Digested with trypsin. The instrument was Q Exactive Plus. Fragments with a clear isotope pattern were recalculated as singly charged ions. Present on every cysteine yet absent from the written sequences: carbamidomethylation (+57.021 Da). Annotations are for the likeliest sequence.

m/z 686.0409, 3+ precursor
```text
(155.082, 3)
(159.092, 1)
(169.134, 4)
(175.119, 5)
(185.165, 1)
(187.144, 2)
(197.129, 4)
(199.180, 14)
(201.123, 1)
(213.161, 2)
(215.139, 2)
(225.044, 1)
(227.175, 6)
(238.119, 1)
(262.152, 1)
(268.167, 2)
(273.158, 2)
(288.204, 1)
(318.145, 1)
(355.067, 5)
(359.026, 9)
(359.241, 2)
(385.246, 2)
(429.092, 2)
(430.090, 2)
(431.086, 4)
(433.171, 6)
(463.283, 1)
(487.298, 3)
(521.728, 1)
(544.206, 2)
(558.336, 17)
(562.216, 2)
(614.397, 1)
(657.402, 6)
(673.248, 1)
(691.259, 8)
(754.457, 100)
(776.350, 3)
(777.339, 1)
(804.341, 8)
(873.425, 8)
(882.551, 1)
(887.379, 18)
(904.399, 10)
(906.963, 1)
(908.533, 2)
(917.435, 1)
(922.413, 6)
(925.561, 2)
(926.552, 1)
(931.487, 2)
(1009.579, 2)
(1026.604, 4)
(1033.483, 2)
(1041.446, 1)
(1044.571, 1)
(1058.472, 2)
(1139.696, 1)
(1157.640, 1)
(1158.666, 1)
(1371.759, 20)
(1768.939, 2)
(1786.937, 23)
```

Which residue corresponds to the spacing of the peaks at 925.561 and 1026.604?
Taking the difference yields 101.043, in agreement with threonine (T), residue mass 101.048.

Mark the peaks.
y1 +R 175.119, y2 +L 288.204, y3 +A 359.241, y4 +Q 487.298, y5 +A 558.336, y6 +V 657.402, y7 +P 754.457, y8 +K(+43.01) 925.561, y8++ 463.283, y9 +T 1026.604, y10 +L 1139.696, b2 +IL 227.175, b8 917.435, y8-NH3 908.533, y9-NH3 1009.579, y16-NH3++ 906.963, a2 199.180, internal PG 155.082, internal PV-CO 169.134, internal LT-CO 187.144, internal PV 197.129, internal LT 215.139, internal LPG 268.167, internal TK(+43.01) 273.158, internal PGY 318.145, internal PGYD 433.171, internal PGYDE 562.216, internal PGYDEE 691.259, y8 iso1 926.552

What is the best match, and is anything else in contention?
1. ILPGYDEELTK(+43.01)PVAQALR, fairly confident

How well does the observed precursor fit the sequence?
The calculated m/z is 686.0406, so the error is +0.4 ppm.